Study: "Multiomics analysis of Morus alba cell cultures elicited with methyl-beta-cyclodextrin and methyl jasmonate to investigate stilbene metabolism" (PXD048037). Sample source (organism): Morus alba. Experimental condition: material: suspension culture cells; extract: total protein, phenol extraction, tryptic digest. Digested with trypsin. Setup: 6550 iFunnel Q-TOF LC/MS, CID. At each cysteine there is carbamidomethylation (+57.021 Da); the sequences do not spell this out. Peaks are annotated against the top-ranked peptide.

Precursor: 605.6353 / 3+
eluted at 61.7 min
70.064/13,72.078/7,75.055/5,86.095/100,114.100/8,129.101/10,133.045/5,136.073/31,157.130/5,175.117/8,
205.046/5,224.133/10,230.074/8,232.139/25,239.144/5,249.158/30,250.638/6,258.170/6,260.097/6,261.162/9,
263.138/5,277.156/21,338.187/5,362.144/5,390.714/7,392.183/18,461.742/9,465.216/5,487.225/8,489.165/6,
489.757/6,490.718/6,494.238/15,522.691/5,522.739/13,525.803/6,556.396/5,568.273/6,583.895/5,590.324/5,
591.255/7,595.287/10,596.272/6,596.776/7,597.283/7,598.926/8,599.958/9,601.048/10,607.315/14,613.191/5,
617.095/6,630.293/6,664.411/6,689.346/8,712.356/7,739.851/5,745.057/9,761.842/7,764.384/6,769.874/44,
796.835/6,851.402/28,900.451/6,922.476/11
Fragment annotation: 175.117 y1+ | 232.139 y2+ | 494.238 y4+ | 607.315 y5+ | 922.476 y8+ | 461.742 y8++ | 712.356 y12++ | 769.874 y13++ | 851.402 y14++ | 277.156 b2+ | 392.183 b3+ | 487.225 b8-NH3++ | 522.739 b9-NH3++ | 596.272 b10-NH3++ | 249.158 a2+ | 599.958 precursor-NH3+++ | 70.064 immonium P | 86.095 immonium L/I | 136.073 immonium Y | 596.776 b10-NH3++ iso1 | 597.283 b10-NH3++ iso2
Candidate peptides:
1. IYDNMQKPAFIFDGR, 99%
Modified residues: none
Elemental formula: C83H123N21O23S
Bonds covered: 8 of 14
Measured neutral mass: 1813.884 Da